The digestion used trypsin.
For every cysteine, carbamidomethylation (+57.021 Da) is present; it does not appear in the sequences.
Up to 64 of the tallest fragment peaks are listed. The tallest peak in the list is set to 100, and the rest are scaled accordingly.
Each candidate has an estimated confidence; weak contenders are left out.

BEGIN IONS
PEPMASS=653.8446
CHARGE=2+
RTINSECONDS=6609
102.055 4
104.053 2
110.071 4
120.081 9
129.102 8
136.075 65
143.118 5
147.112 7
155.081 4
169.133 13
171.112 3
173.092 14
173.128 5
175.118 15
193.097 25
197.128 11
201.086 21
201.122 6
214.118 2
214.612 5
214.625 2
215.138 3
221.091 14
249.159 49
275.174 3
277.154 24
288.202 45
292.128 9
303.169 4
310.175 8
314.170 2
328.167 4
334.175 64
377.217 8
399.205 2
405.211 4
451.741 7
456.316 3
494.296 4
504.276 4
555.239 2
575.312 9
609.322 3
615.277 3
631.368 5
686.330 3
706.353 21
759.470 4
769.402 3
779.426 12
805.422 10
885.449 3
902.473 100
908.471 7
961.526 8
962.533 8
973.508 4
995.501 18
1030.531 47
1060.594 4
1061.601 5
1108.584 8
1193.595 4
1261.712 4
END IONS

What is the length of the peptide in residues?
Residues: 12.

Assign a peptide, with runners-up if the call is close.
LYGAPVMATDLR, probability 0.99

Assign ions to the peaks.
104.05 immonium M, 136.08 immonium Y, 155.08 int. AT-18, 169.13 int. PV-28, 173.09 int. AT, 175.12 y1, 193.10 int. YG-28, 197.13 int. PV, 221.09 int. YG, 249.16 a2, 277.15 b2, 288.20 y2, 292.13 int. YGA, 328.17 int. PVM, 334.18 b3, 377.22 a4, 399.21 int. APVM, 405.21 b4, 451.74 y8(2+), 504.28 y4, 575.31 y5, 615.28 int. PVMATD, 706.35 y6, 805.42 y7, 885.45 y8-17, 902.47 y8, 973.51 y9, 1030.53 y10, 1193.60 y11